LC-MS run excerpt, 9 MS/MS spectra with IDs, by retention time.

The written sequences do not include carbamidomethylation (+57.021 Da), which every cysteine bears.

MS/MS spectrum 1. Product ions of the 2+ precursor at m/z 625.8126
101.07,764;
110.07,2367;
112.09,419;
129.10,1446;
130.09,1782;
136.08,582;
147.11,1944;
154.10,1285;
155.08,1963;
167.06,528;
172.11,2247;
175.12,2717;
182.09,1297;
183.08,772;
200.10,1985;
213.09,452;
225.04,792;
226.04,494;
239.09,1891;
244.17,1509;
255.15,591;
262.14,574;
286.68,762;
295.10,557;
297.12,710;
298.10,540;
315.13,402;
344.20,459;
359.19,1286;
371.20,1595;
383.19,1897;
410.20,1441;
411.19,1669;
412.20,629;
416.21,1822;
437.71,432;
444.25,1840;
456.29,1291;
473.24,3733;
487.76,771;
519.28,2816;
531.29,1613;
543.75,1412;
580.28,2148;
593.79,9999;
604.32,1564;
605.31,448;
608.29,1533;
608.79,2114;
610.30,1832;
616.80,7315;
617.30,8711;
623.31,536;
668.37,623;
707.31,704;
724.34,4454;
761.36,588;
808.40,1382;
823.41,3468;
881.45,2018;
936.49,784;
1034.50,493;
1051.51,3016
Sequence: QADLVNHGGPDK - firm, 99%
Elemental formula: C52H83N17O19; Mass error: +4.4 ppm; Species: Frankia alni; Order not fixed by the main ion series: Q1-A2
Interpreted peaks: 617.30 [parent-NH3++], 616.80 [parent-H2O++], 724.34 [y7+], 473.24 [y5+], 823.41 [y8+], 1051.51 [y10+], 110.07 [Imm-H], 172.11 [a2+], 200.10 [b2+], 155.08 [internal GP], 147.11 [y1+], 610.30 [y6+], 416.21 [y4+], 130.09 [y1-NH3+], 411.19 [b4-NH3+], 129.10 [y1-H2O+], 410.20 [b4-H2O+], 543.75 [b11-H2O++], 182.09 [b2-H2O+], 359.19 [y3+], 936.49 [y9+], 183.08 [b2-NH3+], 101.07 [a1+], 297.12 [b3-H2O+], 707.31 [y7-NH3+], 412.20 [y8++], 761.36 [b7-NH3+], 262.14 [y2+], 298.10 [b3-NH3+], 623.31 [b6-H2O+], 1034.50 [y10-NH3+], 213.09 [internal PD], 437.71 [b9-H2O++], 315.13 [b3+]

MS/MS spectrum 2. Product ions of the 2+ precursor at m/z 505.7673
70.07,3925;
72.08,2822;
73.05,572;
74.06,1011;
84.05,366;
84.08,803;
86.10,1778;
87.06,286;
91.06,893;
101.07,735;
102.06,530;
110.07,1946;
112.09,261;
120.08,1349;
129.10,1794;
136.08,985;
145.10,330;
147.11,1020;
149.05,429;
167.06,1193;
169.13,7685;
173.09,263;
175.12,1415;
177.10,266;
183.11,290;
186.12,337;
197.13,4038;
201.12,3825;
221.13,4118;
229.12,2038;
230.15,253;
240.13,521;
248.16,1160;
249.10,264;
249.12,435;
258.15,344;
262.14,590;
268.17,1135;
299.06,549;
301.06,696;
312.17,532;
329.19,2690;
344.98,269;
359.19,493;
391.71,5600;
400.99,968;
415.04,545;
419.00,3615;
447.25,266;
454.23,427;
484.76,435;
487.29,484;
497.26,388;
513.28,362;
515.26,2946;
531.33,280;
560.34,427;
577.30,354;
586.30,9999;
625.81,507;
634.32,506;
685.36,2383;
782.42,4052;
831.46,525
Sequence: VEPVAGEPGR - firm, 99%
Elemental formula: C43H71N13O15; Mass error: +0.8 ppm; Species: Frankia alni; Order not fixed by the main ion series: V1-E2, G6-E7, P8-G9
Interpreted peaks: 586.30 [y6+], 169.13 [internal PV-CO], 391.71 [y8++], 782.42 [y8+], 197.13 [internal PV], 70.07 [Imm-P], 201.12 [a2+], 515.26 [y5+], 72.08 [Imm-V], 329.19 [y3+], 685.36 [y7+], 229.12 [b2+], 175.12 [y1+], 268.17 [internal PVA], 312.17 [y3-NH3+], 102.06 [Imm-E], 249.12 [y5-H2O++], 454.23 [internal PVAGE], 84.05 [Imm-E-H2O], 112.09 [Imm-R-NH3]

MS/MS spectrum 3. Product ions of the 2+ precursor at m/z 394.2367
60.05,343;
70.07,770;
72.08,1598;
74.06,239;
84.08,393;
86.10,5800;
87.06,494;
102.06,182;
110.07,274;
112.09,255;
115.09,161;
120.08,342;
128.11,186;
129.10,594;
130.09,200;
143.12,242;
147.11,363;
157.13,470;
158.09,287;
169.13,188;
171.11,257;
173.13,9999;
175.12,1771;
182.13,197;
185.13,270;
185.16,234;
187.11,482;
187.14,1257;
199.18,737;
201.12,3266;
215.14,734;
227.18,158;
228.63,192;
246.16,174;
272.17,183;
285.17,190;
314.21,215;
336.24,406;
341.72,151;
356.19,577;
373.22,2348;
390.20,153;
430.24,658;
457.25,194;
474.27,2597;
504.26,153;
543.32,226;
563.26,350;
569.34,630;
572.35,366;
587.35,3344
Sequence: SLLTPTR - good, 95%
Elemental formula: C34H62N10O11; Mass error: -1.4 ppm; Species: Frankia alni; Order not fixed by the main ion series: S1-L2, P5-T6
Interpreted peaks: 173.13 [a2+], 86.10 [Imm-L/I], 587.35 [y5+], 201.12 [b2+], 474.27 [y4+], 373.22 [y3+], 175.12 [y1+], 187.14 [internal LT-CO], 70.07 [Imm-P], 199.18 [internal LL-CO], 215.14 [internal LT], 569.34 [y5-H2O+], 356.19 [y3-NH3+], 60.05 [a1+], 158.09 [y1-NH3+], 112.09 [Imm-R-NH3], 74.06 [Imm-T], 314.21 [b3+], 457.25 [y4-NH3+], 228.63 [y4-H2O++], 285.17 [y5-H2O++], 227.18 [internal LL], 341.72 [y6-H2O++]

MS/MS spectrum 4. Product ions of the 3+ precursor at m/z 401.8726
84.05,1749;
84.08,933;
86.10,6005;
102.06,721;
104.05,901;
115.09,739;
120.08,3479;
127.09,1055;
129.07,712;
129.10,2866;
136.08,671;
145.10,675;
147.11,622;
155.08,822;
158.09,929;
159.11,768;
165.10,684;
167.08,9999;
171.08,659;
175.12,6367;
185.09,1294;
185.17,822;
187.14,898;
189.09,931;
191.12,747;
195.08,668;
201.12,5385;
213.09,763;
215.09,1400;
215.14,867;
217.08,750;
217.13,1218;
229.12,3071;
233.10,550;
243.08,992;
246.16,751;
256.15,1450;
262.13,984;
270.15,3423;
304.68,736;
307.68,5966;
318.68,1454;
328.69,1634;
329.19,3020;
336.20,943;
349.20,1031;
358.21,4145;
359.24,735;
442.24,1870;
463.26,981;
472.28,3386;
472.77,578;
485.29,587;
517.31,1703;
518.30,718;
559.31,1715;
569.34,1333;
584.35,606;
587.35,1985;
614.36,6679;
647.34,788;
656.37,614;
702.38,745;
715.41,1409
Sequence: EMDLTPDKVR - good, 90%
Elemental formula: C50H86N14O18S; Mass error: -0.5 ppm; Species: Frankia alni; Order not fixed by the main ion series: E1-L4, D7-V9
Interpreted peaks: 614.36 [y5+], 175.12 [y1+], 86.10 [Imm-L/I], 307.68 [y5++], 358.21 [y6++], 84.05 [Imm-E-H2O], 517.31 [y4+], 715.41 [y6+], 349.20 [y6-H2O++], 243.08 [b2-H2O+], 463.26 [y8-H2O++], 84.08 [Imm-K-NH3], 158.09 [y1-NH3+], 104.05 [Imm-M], 102.06 [a1+], 233.10 [a2+]

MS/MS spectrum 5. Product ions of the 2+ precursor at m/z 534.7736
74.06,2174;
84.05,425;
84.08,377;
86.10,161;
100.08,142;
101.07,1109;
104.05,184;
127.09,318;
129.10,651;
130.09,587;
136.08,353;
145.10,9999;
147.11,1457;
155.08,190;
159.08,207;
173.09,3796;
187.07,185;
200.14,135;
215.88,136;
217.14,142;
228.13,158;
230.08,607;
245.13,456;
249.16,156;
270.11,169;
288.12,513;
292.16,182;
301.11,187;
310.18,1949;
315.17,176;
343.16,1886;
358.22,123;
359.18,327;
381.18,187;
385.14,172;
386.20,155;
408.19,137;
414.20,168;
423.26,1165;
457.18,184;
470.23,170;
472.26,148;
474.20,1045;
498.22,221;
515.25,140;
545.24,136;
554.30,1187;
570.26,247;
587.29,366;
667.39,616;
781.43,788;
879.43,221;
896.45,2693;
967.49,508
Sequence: TADNLMLYK - firm, 99%
Elemental formula: C47H77N11O15S; Mass error: +0.5 ppm; Species: Frankia alni; Order not fixed by the main ion series: none
Interpreted peaks: 145.10 [a2+], 173.09 [b2+], 896.45 [y7+], 74.06 [a1+], 310.18 [y2+], 343.16 [internal DNL], 147.11 [y1+], 554.30 [y4+], 423.26 [y3+], 474.20 [internal DNLM], 781.43 [y6+], 129.10 [y1-H2O+], 667.39 [y5+], 230.08 [internal DN], 130.09 [y1-NH3+], 288.12 [b3+], 967.49 [y8+], 245.13 [internal LM], 84.08 [Imm-K-NH3], 136.08 [Imm-Y], 359.18 [internal NLM], 498.22 [b5-NH3+], 879.43 [y7-NH3+], 159.08 [internal AD-CO], 155.08 [b2-H2O+], 301.11 [internal ADN], 187.07 [internal AD], 104.05 [Imm-M], 292.16 [y2-H2O+], 385.14 [b4-NH3+], 270.11 [b3-H2O+], 414.20 [internal ADNL], 86.10 [Imm-L/I], 228.13 [internal NL], 472.26 [internal NLML], 217.14 [internal LM-CO], 515.25 [b5+], 408.19 [internal MLY], 200.14 [internal NL-CO], 358.22 [internal LML]

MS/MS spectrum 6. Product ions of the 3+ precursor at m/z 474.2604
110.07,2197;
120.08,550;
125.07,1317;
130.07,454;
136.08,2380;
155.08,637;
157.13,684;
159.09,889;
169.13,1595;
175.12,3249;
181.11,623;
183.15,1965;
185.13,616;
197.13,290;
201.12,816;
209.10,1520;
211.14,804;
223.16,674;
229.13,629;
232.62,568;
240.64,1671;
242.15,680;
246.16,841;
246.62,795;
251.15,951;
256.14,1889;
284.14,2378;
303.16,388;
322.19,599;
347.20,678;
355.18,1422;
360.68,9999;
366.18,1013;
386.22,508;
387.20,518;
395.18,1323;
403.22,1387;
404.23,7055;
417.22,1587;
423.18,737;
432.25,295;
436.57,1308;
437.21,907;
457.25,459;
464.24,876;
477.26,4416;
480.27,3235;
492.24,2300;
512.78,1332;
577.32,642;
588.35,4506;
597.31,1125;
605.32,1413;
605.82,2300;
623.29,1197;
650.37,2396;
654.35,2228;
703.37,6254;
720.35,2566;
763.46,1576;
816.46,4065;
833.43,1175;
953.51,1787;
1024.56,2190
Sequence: LPWAHLDIAGTAR - firm, 99%
Elemental formula: C65H101N19O17; Mass error: -2.0 ppm; Species: Frankia alni; Order not fixed by the main ion series: I8-A9
Interpreted peaks: 404.23 [y4+], 703.37 [y7+], 588.35 [y6+], 477.26 [y9++], 816.46 [y8+], 175.12 [y1+], 720.35 [internal PWAHLD], 284.14 [internal PW], 492.24 [internal PWAH], 605.82 [y11++], 654.35 [y12++], 110.07 [Imm-H], 1024.56 [y10+], 183.15 [a2+], 256.14 [internal PW-CO], 953.51 [y9+], 417.22 [b7++], 209.10 [internal AH], 355.18 [internal PWA], 605.32 [b5+], 512.78 [y10++], 395.18 [internal WAH], 436.57 [y12+++], 833.43 [b7+], 597.31 [y11-NH3++], 366.18 [internal HLD], 251.15 [internal HL], 437.21 [internal AHLD], 159.09 [Imm-W], 246.16 [y2+], 211.14 [b2+], 157.13 [internal IA-CO], 242.15 [internal IAG], 347.20 [y3+], 223.16 [internal HL-CO], 577.32 [a5+], 229.13 [y2-NH3+], 181.11 [internal AH-CO], 185.13 [internal IA], 322.19 [internal AHL], 387.20 [y4-NH3+], 386.22 [y4-H2O+], 457.25 [y5-H2O+], 303.16 [b5++]

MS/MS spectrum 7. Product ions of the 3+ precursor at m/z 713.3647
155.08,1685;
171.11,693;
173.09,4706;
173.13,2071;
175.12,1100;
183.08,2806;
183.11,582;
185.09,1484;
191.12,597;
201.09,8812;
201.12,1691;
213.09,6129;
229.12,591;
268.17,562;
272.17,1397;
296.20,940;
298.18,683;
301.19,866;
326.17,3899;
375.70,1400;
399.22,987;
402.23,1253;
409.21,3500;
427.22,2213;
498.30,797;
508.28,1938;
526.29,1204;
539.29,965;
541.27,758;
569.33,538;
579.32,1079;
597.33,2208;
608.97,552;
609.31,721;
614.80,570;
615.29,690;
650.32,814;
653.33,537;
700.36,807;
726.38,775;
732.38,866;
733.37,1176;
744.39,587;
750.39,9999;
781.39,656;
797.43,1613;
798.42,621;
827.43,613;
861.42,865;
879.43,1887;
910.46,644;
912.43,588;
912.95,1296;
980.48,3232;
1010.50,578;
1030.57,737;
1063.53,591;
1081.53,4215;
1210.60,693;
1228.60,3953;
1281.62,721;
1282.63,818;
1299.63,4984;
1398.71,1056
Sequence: EALPDLTVAFTTEPNHTGPK - firm, 99%
Elemental formula: C95H148N24O32; Mass error: +1.5 ppm; Species: Frankia alni; Order not fixed by the main ion series: E1-A2, L3-T7, G18-K20
Interpreted peaks: 750.39 [y7+], 201.09 [b2+], 213.09 [internal PD], 1299.63 [y12+], 173.09 [a2+], 1081.53 [y10+], 1228.60 [y11+], 326.17 [internal LPD], 980.48 [y9+], 183.08 [b2-H2O+], 427.22 [internal PDLT], 597.33 [internal PDLTVA], 879.43 [y8+], 155.08 [internal GP], 185.09 [internal PD-CO], 375.70 [y7++], 402.23 [y4+], 526.29 [internal PDLTV], 733.37 [y7-NH3+], 1398.71 [y13+], 539.29 [y5+], 301.19 [y3+], 732.38 [y7-H2O+], 861.42 [y8-H2O+], 1282.63 [y12-H2O+ 13C], 650.32 [y12++], 541.27 [y10++], 1281.62 [y12-H2O+], 171.11 [internal VA], 1210.60 [y11-H2O+], 229.12 [internal DL], 1063.53 [y10-H2O+], 614.80 [y11++], 653.33 [y6+]

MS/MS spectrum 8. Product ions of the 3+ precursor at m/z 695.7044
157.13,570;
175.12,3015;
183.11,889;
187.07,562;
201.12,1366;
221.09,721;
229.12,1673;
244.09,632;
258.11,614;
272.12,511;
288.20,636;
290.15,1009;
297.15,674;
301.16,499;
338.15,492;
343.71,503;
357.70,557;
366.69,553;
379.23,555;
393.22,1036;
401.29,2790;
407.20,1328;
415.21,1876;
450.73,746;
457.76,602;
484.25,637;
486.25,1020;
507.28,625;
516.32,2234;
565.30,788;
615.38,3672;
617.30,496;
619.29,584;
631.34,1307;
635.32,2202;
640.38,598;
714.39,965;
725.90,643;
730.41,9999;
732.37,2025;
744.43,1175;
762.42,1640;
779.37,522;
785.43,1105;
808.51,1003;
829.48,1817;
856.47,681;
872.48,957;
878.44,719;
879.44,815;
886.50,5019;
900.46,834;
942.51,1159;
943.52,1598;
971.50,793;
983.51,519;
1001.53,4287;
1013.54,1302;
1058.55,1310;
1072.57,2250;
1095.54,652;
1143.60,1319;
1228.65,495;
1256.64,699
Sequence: LDPAHTPPLAADGVDVDLLR - firm, 99%
Elemental formula: C92H149N25O30; Mass error: +0.6 ppm; Species: Frankia alni; Order not fixed by the main ion series: L1-D2, P3-T6
Interpreted peaks: 730.41 [y6+], 886.50 [y8+], 1001.53 [y9+], 615.38 [y5+], 175.12 [y1+], 401.29 [y3+], 1072.57 [y10+], 516.32 [y4+], 635.32 [b6+], 732.37 [b7+], 415.21 [b8++], 829.48 [y7+], 229.12 [b2+], 201.12 [a2+], 407.20 [internal PAHT], 1143.60 [y11+], 1013.54 [b10+], 942.51 [b9+], 565.30 [internal PPLAAD], 725.90 [y14++], 288.20 [y2+], 244.09 [internal ADG], 507.28 [b10++], 258.11 [internal AAD], 187.07 [internal AD], 379.23 [internal PPLA], 366.69 [b7++], 983.51 [y9-H2O+], 272.12 [internal DGV]

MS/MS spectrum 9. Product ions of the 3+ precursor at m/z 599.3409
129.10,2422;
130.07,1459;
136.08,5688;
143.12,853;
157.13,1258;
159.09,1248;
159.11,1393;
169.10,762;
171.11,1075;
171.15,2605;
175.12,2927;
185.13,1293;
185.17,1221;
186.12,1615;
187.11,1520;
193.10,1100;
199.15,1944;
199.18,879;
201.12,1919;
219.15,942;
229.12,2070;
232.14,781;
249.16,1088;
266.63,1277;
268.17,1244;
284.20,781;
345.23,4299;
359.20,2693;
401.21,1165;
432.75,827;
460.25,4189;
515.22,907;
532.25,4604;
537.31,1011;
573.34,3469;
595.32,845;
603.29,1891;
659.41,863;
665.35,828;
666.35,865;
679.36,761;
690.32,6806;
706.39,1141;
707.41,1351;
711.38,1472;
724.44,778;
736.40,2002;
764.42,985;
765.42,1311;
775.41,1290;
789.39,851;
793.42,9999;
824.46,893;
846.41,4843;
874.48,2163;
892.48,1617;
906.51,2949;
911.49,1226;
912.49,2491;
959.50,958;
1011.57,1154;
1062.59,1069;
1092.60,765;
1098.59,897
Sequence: VVLANGLGLLGVSAPERM - good, 90%
Elemental formula: C79H138N22O23S; Mass error: -1.0 ppm; Species: Frankia alni; Order not fixed by the main ion series: L3-G8, P15-M18
Interpreted peaks: 690.32 [y6+], 846.41 [y8+], 532.25 [y4+], 171.15 [a2+], 199.15 [b2+], 603.29 [y5+], 707.41 [b8-NH3+], 266.63 [y4++], 959.50 [y9+], 515.22 [y4-NH3+], 789.39 [y7+], 284.20 [internal VLA], 724.44 [b8+]

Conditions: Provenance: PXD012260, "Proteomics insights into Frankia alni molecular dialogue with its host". Species sampled: Frankia alni ACN14a. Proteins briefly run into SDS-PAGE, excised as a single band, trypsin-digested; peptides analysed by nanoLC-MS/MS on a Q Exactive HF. Experimental condition: strain: ACN14a. enzyme=trypsin.